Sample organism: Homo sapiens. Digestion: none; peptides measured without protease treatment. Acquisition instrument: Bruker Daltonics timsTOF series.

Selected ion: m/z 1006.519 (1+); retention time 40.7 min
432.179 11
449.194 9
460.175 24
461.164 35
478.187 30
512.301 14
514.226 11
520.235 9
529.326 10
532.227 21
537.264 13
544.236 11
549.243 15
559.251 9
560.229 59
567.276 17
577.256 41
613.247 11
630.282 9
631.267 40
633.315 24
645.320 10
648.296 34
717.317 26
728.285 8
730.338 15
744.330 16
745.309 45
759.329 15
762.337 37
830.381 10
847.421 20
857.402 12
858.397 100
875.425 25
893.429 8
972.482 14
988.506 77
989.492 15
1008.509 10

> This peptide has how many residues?
Peptide length = 9 residues.

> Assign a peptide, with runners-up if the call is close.
QYGEVANLL
Match probability: 99%

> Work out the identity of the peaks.
858.397 b8-NH3; 988.506 p-H2O; 560.229 b5-NH3; 745.309 b7-NH3; 577.256 b5; 631.267 b6-NH3; 762.337 b7; 461.164 b4-NH3; 648.296 b6; 478.187 b4; 875.425 b8; 460.175 b4-H2O; 847.421 a8; 744.330 b7-H2O; 989.492 p-NH3; 512.301 y5-NH3; 857.402 b8-H2O; 529.326 y5; 630.282 b6-H2O; 559.251 b5-H2O; 449.194 int YGEV

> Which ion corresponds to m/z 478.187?
At m/z 478.187: b4, corresponding to the first 4 residues (QYGE), charge 1+.